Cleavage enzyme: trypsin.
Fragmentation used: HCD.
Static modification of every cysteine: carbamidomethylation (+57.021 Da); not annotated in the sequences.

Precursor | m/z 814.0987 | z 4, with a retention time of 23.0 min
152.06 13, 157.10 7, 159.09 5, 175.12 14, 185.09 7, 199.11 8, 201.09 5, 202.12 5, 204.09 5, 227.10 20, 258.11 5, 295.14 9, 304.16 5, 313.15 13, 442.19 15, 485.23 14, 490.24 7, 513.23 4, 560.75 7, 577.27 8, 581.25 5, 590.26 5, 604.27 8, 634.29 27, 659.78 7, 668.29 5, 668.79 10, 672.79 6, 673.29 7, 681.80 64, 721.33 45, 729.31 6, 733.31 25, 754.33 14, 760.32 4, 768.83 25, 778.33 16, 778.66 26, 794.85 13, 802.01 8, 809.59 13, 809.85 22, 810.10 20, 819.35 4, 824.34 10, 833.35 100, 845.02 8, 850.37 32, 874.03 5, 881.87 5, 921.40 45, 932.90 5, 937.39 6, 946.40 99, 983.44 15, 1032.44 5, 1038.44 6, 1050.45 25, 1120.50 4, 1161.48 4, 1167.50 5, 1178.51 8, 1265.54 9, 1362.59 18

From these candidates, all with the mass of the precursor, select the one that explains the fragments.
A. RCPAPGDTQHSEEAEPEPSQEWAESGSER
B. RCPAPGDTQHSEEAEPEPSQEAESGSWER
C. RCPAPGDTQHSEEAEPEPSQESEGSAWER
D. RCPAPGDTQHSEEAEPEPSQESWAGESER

B, that is, RCPAPGDTQHSEEAEPEPSQEAESGSWER.

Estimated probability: 0.99
Annotated peaks: 833.35 b15^2 | 946.40 b17^2 | 681.80 y12^2 | 721.33 y6 | 921.40 y8 | 850.37 y7 | 634.29 y5 | 778.66 b21^3+i | 768.83 b14^2 | 733.31 b13^2 | 1050.45 y9 | 809.85 p-NH3^4 | 810.10 p-NH3^4+i | 227.10 int EP | 1362.59 y12 | 778.33 b21^3 | 442.19 int EPSQ | 983.44 b9 | 754.33 b7 | 485.23 b4 | 175.12 y1 | 809.59 p-H2O^4 | 794.85 y14^2 | 313.15 int PSQ | 668.79 b12^2 | 824.34 b15-H2O^2 | 1265.54 y11 | 295.14 int PSQ-H2O | 802.01 b22^3 | 1178.51 y10 | 199.11 int EP-CO | 604.27 b11^2 | 845.02 b23^3 | 577.27 y4 | 185.09 int PS | 490.24 y3 | 157.10 int PS-CO | 659.78 b12-H2O^2 | 673.29 y12-NH3^2 | 560.75 b10^2 | 1038.44 b19^2 | 672.79 y12-H2O^2 | 937.39 b17-H2O^2 | 201.09 int EA | 881.87 b16^2 | 874.03 b24^3 | 304.16 y2 | 159.09 Imm-W | 1032.44 y9-H2O | 668.29 int PEPSQE | 258.11 int QE | 760.32 b14-NH3^2 | 1161.48 y10-NH3 | 513.23 int PSQEA | 1120.50 b10